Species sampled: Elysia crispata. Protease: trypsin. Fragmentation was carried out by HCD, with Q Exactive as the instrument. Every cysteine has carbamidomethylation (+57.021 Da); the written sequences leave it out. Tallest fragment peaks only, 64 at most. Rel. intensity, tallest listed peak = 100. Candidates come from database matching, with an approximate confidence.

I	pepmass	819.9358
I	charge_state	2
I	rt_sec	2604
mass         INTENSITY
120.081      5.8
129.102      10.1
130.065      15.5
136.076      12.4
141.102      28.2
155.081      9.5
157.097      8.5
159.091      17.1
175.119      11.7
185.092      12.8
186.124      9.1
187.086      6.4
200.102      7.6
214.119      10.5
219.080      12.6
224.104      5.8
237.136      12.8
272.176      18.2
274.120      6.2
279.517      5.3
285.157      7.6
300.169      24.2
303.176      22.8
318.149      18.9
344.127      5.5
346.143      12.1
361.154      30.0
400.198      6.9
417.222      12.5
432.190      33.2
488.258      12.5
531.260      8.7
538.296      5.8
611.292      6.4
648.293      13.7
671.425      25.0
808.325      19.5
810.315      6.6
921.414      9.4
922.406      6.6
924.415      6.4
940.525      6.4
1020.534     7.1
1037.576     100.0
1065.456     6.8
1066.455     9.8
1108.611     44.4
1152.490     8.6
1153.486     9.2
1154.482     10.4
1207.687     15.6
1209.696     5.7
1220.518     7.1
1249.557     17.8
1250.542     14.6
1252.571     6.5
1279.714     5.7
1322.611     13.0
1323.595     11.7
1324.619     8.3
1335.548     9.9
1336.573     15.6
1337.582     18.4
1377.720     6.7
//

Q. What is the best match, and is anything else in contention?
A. NVM[Oxidation]AVAPGPDVQGVLR, probability 99%

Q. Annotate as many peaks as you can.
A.
1037.576,y_10
1108.611,y_11
432.190,b_4
361.154,b_3
671.425,y_6
318.149,int VM[Oxidation]A
1207.687,y_12
175.119,y_1
214.119,b_2
186.124,a_2
531.260,b_5
285.157,int VQG
940.525,y_9
538.296,b_6-CH4SO
344.127,b_3-NH3

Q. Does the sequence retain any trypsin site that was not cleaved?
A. None present.

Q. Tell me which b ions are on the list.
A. b2, b3, b4 and b5.

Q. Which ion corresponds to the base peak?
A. That peak, m/z 1037.576, is y_10: the last 10 residues (PGPDVQGVLR), charge 1+.

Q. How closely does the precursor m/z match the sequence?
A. Referenced to the computed m/z of 819.9352, the error is +0.7 ppm.